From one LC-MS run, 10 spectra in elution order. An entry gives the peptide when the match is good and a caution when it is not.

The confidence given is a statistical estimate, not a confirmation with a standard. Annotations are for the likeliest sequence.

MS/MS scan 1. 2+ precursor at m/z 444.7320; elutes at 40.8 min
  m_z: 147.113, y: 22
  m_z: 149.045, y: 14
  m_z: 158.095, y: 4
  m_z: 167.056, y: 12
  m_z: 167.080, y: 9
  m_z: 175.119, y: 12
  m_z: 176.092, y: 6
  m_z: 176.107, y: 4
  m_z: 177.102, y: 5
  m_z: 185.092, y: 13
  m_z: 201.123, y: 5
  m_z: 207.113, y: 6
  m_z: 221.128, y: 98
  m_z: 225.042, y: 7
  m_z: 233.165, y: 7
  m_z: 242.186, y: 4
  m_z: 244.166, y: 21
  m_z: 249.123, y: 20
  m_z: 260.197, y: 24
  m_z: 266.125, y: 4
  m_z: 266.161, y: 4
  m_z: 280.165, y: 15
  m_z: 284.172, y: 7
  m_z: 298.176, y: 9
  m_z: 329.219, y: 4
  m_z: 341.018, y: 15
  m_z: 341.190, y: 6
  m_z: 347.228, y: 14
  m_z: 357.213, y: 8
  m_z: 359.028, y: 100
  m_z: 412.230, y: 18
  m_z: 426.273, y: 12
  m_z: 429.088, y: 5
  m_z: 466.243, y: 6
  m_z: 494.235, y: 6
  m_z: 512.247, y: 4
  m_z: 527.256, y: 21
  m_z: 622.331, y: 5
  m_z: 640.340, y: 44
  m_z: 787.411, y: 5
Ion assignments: y1 (147.113), a2 (221.128), b2 (249.123), AGH internal (266.125), y2-H2O (266.161), y2 (284.172), y3 (341.190), y4 (412.230), y5 (527.256), y6-H2O (622.331), y6 (640.340), y7 (787.411)
Top hit: TFLDAGHK - almost certain, 99%

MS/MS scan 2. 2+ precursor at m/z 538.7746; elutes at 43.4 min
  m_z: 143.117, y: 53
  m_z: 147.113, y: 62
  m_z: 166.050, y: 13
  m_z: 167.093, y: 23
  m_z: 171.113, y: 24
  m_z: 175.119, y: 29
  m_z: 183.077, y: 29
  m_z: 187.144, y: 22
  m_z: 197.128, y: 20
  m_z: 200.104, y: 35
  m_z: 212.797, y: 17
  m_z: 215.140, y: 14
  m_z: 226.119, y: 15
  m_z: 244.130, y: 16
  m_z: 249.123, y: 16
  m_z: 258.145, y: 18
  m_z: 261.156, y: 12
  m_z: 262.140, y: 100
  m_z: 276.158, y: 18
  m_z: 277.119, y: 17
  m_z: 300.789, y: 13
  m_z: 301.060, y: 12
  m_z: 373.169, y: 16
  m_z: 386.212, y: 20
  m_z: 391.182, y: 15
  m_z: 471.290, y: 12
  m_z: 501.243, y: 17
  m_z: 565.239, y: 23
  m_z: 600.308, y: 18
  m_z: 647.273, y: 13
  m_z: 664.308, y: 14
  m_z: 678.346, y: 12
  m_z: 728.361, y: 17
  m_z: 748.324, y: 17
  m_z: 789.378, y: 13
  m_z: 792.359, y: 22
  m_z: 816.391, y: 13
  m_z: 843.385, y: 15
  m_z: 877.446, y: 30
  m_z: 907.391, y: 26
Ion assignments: y1 (147.113), b2-NH3 (183.077), b2 (200.104), y6 (678.346), y7-NH3 (789.378), y8 (877.446)
Top hit: AQAQAMELSK - highly likely, 90%

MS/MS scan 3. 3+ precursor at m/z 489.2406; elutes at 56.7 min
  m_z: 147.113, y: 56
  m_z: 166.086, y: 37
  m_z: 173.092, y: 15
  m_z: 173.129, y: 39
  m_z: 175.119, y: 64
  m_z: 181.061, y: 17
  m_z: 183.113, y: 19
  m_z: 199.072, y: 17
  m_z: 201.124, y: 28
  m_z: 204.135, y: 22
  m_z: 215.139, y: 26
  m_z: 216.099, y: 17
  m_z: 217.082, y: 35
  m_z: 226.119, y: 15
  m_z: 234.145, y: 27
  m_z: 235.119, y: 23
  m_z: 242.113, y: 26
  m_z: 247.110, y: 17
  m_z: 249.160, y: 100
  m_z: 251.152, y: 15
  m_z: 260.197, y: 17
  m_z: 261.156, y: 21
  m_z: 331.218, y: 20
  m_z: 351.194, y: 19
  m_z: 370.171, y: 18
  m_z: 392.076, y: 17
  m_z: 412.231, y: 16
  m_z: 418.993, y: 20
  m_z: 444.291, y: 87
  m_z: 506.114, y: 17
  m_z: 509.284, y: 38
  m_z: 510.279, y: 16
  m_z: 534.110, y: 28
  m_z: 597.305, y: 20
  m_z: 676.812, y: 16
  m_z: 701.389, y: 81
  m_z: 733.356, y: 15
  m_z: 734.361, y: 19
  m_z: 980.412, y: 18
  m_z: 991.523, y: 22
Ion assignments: y1 (147.113), a2 (173.129), b2-H2O (183.113), b2 (201.124), y2 (234.145), y12++ (676.812), precursor++ (733.356), y8 (980.412)
Top hit: ISTAIHDM[+15.9949]EAFSK - highly likely, 90%

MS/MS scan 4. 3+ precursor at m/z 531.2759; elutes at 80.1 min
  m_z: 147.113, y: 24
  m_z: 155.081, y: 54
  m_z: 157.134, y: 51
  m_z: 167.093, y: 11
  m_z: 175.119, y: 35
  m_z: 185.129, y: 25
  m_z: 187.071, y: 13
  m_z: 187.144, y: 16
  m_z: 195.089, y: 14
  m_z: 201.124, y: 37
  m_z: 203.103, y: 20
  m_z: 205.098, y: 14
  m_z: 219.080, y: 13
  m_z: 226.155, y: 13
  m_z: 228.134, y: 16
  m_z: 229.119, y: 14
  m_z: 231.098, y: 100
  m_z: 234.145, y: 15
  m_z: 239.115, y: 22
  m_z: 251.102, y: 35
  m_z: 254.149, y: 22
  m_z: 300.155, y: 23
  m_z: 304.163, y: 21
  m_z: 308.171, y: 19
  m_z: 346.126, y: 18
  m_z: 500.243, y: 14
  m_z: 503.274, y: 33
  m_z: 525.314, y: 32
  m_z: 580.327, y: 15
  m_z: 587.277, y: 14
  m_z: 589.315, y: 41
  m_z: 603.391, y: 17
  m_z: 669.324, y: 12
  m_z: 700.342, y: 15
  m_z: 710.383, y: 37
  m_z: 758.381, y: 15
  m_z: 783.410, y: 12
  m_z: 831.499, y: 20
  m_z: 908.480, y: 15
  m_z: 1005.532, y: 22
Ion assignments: y1 (147.113), b2 (155.081), a3 (226.155), y2 (234.145), b3 (254.149), VFG internal (304.163), y4 (500.243), y9++ (503.274), b6 (587.277), y6 (710.383), y8 (908.480), y9 (1005.532)
Top hit: GPVFGEPPTPLHESK - almost certain, 99%

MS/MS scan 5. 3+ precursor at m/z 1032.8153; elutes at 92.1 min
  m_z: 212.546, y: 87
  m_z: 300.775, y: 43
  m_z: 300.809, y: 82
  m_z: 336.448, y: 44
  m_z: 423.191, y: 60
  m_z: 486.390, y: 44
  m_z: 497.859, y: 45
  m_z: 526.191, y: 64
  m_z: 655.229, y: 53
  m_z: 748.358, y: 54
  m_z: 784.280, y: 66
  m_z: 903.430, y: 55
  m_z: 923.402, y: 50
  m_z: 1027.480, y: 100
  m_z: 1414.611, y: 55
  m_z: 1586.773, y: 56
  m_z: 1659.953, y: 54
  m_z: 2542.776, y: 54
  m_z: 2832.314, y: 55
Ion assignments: y3 (423.191), b5 (526.191), b6 (655.229), y6 (748.358), b7 (784.280)
Top hit: ESGDHEEEEKEIAALEGERPLPVEM[+15.9949]EK - about even, 60%

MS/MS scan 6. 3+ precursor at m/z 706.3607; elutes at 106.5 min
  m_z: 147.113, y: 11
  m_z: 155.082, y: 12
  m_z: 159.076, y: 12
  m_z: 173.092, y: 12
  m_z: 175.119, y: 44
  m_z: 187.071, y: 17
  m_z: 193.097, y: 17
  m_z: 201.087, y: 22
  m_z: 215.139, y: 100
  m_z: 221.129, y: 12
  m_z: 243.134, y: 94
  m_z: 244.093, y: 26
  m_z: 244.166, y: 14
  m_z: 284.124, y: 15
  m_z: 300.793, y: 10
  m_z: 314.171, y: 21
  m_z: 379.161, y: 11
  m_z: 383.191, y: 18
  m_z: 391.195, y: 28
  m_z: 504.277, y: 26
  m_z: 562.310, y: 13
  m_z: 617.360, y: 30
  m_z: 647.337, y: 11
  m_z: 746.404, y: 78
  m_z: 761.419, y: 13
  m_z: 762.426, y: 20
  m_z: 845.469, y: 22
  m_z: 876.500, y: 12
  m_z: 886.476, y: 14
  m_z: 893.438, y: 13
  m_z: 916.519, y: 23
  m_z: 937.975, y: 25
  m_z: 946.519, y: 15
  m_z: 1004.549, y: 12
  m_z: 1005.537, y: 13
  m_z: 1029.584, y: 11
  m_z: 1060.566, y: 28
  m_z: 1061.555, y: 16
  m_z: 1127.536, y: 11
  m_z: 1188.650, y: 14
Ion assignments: EA-CO internal (173.092), y1 (175.119), EA internal (201.087), a2 (215.139), b2 (243.134), b3 (314.171), y3 (391.195), y4 (504.277), y5 (617.360), y6 (746.404), y7 (845.469), y15-H2O++ (893.438), y16++ (937.975), y8 (946.519), y9 (1060.566), y10 (1188.650)
Top hit: LEAELDEEKNTVELLTDR - almost certain, 99%

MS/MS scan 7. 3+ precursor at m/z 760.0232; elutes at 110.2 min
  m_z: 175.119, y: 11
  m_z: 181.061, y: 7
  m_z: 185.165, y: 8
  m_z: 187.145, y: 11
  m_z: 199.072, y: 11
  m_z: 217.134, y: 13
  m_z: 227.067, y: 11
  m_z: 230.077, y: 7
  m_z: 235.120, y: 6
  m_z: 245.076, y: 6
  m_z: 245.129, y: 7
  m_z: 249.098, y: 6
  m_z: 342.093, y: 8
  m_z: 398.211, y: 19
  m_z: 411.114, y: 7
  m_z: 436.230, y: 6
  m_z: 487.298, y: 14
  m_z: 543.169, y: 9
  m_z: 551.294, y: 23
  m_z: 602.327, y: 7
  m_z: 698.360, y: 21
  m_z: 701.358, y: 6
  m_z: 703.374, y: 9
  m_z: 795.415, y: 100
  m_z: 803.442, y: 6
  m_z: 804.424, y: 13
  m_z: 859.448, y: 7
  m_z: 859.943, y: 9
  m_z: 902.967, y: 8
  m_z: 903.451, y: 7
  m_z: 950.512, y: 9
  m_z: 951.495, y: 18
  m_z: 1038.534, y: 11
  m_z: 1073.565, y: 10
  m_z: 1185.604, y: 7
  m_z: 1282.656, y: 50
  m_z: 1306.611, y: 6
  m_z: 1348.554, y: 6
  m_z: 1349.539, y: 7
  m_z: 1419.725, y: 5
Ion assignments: y1 (175.119), PF-CO internal (217.134), b2-H2O (227.067), DN internal (230.077), HP internal (235.120), b2 (245.076), PF internal (245.129), b3-H2O (342.093), y7++ (398.211), GIQH internal (436.230), b5-H2O (543.169), y5 (551.294), y6 (698.360), y13-H2O++ (701.358), y7 (795.415), y16++ (859.448), y16++ isotope (859.943), y17++ (902.967), y10 (1038.534), y11 (1185.604), y12 (1282.656), y13 (1419.725)
Top hit: EDDNSGIQHPFGSVPFGYGVR - almost certain, 99%

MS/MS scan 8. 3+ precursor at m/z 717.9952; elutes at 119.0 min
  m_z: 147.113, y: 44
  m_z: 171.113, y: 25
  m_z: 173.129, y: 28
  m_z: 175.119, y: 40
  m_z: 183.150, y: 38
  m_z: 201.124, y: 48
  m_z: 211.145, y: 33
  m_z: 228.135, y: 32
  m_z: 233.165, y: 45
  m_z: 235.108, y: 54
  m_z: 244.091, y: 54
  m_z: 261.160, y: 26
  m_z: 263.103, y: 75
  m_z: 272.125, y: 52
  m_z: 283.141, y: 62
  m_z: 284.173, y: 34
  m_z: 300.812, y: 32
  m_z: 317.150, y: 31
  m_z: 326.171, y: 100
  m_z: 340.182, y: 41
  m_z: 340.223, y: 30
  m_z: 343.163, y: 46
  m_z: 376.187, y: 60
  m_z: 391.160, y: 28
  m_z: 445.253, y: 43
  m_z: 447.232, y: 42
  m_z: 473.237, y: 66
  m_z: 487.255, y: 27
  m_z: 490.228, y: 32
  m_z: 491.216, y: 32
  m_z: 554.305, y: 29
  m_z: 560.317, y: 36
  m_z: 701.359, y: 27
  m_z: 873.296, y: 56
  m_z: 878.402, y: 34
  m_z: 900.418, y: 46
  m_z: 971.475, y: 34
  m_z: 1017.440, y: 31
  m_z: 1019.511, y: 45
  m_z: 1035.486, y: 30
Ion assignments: y1 (147.113), y3 (447.232), y8-NH3++ (473.237), y4 (560.317), b7 (873.296), y9 (1019.511)
Top hit: DPENC[+57.0215]QEFLGSSEVINWK - highly likely, 90%

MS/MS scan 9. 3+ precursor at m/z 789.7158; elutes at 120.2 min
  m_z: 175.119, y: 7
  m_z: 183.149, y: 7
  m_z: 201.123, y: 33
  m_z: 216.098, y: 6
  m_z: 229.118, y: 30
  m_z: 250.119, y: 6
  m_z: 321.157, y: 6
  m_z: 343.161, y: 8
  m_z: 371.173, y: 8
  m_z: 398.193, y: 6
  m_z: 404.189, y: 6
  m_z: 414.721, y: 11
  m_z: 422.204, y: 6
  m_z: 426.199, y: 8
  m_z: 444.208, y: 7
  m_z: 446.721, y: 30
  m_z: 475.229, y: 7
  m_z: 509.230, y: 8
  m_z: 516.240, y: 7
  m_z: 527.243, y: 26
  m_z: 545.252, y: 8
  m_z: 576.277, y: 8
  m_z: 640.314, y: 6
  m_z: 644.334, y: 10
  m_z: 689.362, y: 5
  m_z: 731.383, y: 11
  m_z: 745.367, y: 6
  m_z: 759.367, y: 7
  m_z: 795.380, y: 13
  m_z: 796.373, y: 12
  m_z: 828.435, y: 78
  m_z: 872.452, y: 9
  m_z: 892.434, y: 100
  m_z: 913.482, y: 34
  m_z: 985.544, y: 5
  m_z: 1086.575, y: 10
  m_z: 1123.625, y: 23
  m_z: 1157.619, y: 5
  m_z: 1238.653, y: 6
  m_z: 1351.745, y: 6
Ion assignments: y1 (175.119), a2 (201.123), NT internal (216.098), b2 (229.118), b3 (343.161), PIC[+57.0215] internal (371.173), y6++ (398.193), y7-CH4SO++ (414.721), b4-H2O (426.199), b4 (444.208), y7++ (446.721), b5-H2O (527.243), b5 (545.252), y6-CH4SO (731.383), y6 (795.380), y7-CH4SO (828.435), y7 (892.434)
Top hit: DINTTPIC[+57.0215]SSLSSVPPTFQM[+15.9949]R - highly likely, 90%

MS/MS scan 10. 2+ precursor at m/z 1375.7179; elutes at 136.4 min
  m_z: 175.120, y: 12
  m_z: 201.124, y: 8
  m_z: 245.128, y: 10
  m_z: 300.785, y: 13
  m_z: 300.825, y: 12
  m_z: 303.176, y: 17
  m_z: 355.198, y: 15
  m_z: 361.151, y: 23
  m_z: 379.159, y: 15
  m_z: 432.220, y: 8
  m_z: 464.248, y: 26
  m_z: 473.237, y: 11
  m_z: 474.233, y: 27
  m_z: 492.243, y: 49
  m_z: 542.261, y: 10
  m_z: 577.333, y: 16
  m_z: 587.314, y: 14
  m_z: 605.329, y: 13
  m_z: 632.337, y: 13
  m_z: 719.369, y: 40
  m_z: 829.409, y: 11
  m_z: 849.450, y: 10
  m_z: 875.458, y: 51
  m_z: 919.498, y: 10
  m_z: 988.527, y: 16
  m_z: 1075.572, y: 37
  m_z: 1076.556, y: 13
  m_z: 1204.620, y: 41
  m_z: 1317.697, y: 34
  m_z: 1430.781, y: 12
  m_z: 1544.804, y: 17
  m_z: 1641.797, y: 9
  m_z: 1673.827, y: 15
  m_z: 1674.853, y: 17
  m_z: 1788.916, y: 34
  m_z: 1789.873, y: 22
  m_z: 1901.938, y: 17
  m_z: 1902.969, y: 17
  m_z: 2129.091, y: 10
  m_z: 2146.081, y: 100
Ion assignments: y1 (175.120), b2 (201.124), PF internal (245.128), y2 (303.176), SGSF internal (379.159), y3 (432.220), a5 (464.248), PFLD internal (473.237), b5-H2O (474.233), b5 (492.243), a6 (577.333), b6-H2O (587.314), b6 (605.329), y5 (632.337), y6 (719.369), b8 (849.450), y8 (875.458), y9 (988.527), y10 (1075.572), y11 (1204.620), y12 (1317.697), y13 (1430.781), y14 (1544.804), y16 (1788.916), y19-NH3 (2129.091), y19 (2146.081)
Top hit: ISGSFLPFLDENLLESLGVSSLEQR - almost certain, 99%

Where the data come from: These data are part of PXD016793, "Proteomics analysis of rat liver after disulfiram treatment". Biological source: Rattus norvegicus. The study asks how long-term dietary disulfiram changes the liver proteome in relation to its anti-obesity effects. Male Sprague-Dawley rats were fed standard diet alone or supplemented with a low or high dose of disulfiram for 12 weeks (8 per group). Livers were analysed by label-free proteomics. Recorded for this sample: strain: Sprague-Dawley; material: liver; treatment: none (standard diet alone); dose: 0 mg/kg body weight; medium: standard diet; time: 12 weeks. Enzyme: trypsin. Peptides were fragmented with HCD and the spectra were recorded on Q Exactive.